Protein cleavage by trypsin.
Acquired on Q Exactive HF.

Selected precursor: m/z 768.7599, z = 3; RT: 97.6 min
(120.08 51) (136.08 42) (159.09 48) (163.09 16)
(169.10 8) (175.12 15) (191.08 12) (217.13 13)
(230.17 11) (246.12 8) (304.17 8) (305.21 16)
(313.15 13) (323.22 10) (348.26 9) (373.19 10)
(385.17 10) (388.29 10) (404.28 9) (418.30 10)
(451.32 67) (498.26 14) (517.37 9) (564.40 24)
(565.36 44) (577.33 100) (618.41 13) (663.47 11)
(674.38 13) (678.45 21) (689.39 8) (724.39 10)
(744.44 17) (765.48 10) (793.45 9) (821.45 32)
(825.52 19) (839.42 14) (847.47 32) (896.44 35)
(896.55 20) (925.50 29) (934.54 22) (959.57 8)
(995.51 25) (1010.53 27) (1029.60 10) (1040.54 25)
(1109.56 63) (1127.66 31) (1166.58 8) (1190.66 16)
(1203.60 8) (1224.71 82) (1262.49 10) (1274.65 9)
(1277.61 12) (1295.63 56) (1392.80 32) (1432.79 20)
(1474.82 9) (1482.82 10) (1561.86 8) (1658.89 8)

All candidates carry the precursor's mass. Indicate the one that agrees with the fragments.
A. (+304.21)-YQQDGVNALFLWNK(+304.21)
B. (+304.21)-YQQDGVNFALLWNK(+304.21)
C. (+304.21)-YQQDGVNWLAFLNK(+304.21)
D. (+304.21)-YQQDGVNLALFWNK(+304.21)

C ((+304.21)-YQQDGVNWLAFLNK(+304.21)).

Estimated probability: 0.99
Peak identities: y1 at 451.32 | b7 at 1109.56 | b8 at 1295.63 | immonium F at 120.08 | immonium W at 159.09 | y2 at 565.36 | immonium Y at 136.08 | b5 at 896.44 | b6 at 995.51 | y3 at 678.45 | y5 at 896.55 | y4 at 825.52 | intact tag at 305.21 | b4 at 839.42 | b3 at 724.39